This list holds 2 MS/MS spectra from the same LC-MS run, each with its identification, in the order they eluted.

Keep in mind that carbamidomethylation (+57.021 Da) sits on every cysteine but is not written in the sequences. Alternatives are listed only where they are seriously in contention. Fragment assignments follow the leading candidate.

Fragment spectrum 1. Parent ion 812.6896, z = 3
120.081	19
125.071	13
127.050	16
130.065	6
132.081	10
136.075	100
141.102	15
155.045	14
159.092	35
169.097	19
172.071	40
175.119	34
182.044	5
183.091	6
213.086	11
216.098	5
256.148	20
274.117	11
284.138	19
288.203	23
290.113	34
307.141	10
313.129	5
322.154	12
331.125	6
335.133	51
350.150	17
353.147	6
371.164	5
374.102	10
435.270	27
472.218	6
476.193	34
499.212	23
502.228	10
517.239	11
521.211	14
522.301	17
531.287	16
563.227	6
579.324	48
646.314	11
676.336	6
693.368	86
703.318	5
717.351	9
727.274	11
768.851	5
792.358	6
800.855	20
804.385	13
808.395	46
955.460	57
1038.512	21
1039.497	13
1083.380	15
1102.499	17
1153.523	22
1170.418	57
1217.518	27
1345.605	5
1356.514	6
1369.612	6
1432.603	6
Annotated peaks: 175.119 [y1] | 288.203 [y2] | 435.270 [y3] | 522.301 [y4] | 579.324 [y5] | 693.368 [y6] | 808.395 [y7] | 955.460 [y8] | 1102.499 [y9] | 1217.518 [y10] | 1432.603 [y12] | 800.855 [y14^2+] | 172.071 [b2] | 335.133 [b3] | 521.211 [b4] | 676.336 [y6-NH3] | 1153.523 [y10-CH4SO] | 768.851 [y14-CH4SO^2+] | 155.045 [b2-NH3] | 703.318 [b6-H2O] | 307.141 [a3] | 141.102 [internal PA-CO] | 169.097 [internal PA] | 213.086 [internal DP] | 216.098 [internal SQ] | 274.117 [internal WS] | 322.154 [internal YW-CO] | 331.125 [internal SQD] | 350.150 [internal YW] | 499.212 [internal PASQD] | 502.228 [internal WSLD] | 120.081 [F immonium] | 136.075 [Y immonium] | 159.092 [W immonium]
Top hit: GNYWSLDPASQDM[Oxidation]FDNGSFLR, probability 99%
PTMs: oxidation on M13
Calculated mass: 2435.0488 Da
Share of listed intensity explained: 68%
Observed mass: 2435.047 Da

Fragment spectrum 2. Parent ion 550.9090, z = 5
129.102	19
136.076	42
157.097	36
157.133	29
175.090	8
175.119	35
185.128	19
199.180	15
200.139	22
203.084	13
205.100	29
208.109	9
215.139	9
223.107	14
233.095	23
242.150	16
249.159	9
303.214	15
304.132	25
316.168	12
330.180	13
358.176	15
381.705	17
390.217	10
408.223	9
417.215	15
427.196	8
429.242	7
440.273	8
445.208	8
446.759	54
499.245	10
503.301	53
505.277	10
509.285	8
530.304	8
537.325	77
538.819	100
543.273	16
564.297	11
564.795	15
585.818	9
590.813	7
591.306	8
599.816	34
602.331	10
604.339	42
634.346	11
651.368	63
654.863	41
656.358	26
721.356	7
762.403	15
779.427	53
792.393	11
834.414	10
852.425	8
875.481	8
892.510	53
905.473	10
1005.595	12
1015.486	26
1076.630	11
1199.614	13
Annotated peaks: 175.119 [y1] | 303.214 [y2] | 440.273 [y3] | 537.325 [y4] | 651.368 [y5] | 779.427 [y6] | 390.217 [y6^2+] | 892.510 [y7] | 446.759 [y7^2+] | 1005.595 [y8] | 503.301 [y8^2+] | 1076.630 [y9] | 538.819 [y9^2+] | 604.339 [y10^2+] | 654.863 [y11^2+] | 634.346 [y5-NH3] | 762.403 [y6-NH3] | 381.705 [y6-NH3^2+] | 875.481 [y7-NH3] | 530.304 [y9-NH3^2+] | 208.109 [b2-H2O] | 408.223 [b4-NH3] | 505.277 [b5-NH3] | 602.331 [b6-NH3] | 852.425 [b8-NH3] | 1015.486 [b9-NH3] | 564.297 [b10-H2O^2+] | 564.795 [b10-NH3^2+] | 1199.614 [b11-NH3] | 599.816 [b11-H2O^2+] | 656.358 [b12-H2O^2+] | 157.133 [internal IA-CO] | 175.090 [internal MA-CO] | 185.128 [internal IA] | 200.139 [internal AK] | 203.084 [internal MA] | 205.100 [internal TM-CO] | 215.139 [internal IT] | 233.095 [internal TM] | 242.150 [internal LQ] | 304.132 [internal TMA] | 316.168 [internal MAI] | 358.176 [internal PPY] | 417.215 [internal ITMA] | 445.208 [internal PPYS] | 721.356 [internal PPYSYI] | 136.076 [Y immonium]
Top hit: QPAKPPYSYIALITMAILQNPHKR, probability 90%
PTMs: none
Calculated mass: 2749.5102 Da
Share of listed intensity explained: 85%
Observed mass: 2749.509 Da

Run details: The origin of the sample is Homo sapiens. Proteins were subjected to digestion with trypsin. Spectra were acquired by HCD fragmentation.